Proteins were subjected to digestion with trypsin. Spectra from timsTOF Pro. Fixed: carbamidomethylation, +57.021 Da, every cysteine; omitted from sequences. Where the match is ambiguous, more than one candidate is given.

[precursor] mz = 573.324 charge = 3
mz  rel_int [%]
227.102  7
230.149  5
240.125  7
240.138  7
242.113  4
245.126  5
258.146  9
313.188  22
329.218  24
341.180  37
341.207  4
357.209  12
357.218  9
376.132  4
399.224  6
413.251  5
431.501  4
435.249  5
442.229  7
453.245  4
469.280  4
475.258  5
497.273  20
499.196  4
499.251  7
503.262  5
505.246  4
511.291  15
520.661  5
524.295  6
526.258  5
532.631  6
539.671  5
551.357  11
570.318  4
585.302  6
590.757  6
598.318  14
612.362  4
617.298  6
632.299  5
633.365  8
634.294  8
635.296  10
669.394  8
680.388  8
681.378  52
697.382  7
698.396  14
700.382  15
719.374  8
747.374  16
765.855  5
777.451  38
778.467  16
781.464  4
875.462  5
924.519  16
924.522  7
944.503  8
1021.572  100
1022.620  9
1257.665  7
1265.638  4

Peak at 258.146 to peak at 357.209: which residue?
The residue matching the gap of 99.063 is valine (V), residue mass 99.068.

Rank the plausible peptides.
VTGVPSGVPFPEYLKK
Conf.: 0.99
Also possible: none close

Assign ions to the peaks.
PE internal = 227.10, a3 = 230.15, b3-H2O = 240.14, PSG internal = 242.11, b3 = 258.15, a4 = 329.22, GVPS internal = 341.18, b4 = 357.21, y8²⁺ = 511.29, y4 = 551.36, PSGVPF internal = 585.30, b7 = 598.32, a8 = 669.39, y5 = 680.39, y12²⁺ = 681.38, b8 = 697.38, PFPEYL internal = 747.37, y6 = 777.45, y7 = 924.52, y8 = 1021.57

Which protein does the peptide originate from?
Iron compound ABC transporter, periplasmic iron (BruAb2_0553, Q578G4), residues 72 to 87.